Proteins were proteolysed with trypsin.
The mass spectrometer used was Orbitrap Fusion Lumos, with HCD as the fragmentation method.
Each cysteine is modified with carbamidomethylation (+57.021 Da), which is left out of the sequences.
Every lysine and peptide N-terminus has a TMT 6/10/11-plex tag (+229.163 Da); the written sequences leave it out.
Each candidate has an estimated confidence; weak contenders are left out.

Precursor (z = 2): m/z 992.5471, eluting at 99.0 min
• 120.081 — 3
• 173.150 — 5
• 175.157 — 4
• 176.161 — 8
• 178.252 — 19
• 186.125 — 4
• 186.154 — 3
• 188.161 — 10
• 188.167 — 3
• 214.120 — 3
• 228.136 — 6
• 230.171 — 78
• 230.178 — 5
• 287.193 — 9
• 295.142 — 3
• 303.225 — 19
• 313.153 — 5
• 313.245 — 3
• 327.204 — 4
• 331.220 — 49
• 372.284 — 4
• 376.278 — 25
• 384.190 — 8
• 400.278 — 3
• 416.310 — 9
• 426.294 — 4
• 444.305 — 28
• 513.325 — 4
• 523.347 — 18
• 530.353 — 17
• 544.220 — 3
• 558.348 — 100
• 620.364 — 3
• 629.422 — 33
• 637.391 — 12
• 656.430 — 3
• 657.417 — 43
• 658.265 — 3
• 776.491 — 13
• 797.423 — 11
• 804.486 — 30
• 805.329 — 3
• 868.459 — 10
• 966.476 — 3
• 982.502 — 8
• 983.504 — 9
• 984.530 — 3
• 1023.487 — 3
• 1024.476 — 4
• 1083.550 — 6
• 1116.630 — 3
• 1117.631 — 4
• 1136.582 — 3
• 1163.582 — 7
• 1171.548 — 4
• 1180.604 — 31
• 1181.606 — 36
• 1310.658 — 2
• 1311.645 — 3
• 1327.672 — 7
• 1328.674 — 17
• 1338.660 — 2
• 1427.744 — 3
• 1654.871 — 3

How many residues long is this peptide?
13 residues long.

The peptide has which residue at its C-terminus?
Lysine (K).

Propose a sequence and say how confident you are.
TLNVFPTNACNFK
Confidence: 99%

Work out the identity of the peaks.
558.348 -> b3; 230.171 -> cleaved tag; 331.220 -> b1; 657.417 -> b4; 1181.606 -> y8 isotope; 629.422 -> a4; 1180.604 -> y8; 804.486 -> b5; 444.305 -> b2; 376.278 -> y1; 303.225 -> a1; 523.347 -> y2; 530.353 -> a3; 776.491 -> a5; 637.391 -> y3; 797.423 -> y4; 868.459 -> y5; 416.310 -> a2; 983.504 -> y6 isotope; 384.190 -> int PTNA; 982.502 -> y6; 1327.672 -> y9; 1163.582 -> y8-NH3; 1083.550 -> y7; 228.136 -> int LN; 313.153 -> int PTN; 327.204 -> int LNV; 186.125 -> int NV-CO; 426.294 -> b2-H2O; 1117.631 -> b8 isotope; 620.364 -> y3-NH3; 120.081 -> imm F; 544.220 -> int PTNAC; 658.265 -> int PTNACN; 1116.630 -> b8; 214.120 -> int NV; 295.142 -> int PTN-H2O; 1310.658 -> y9-NH3

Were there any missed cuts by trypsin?
Zero missed sites.

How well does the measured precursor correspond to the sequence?
The theoretical value, m/z 992.5400, yields a relative error of +7.2 ppm.

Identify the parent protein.
Radical SAM domain protein (Dhaf_4172, B8FTT8), residues 27 to 39.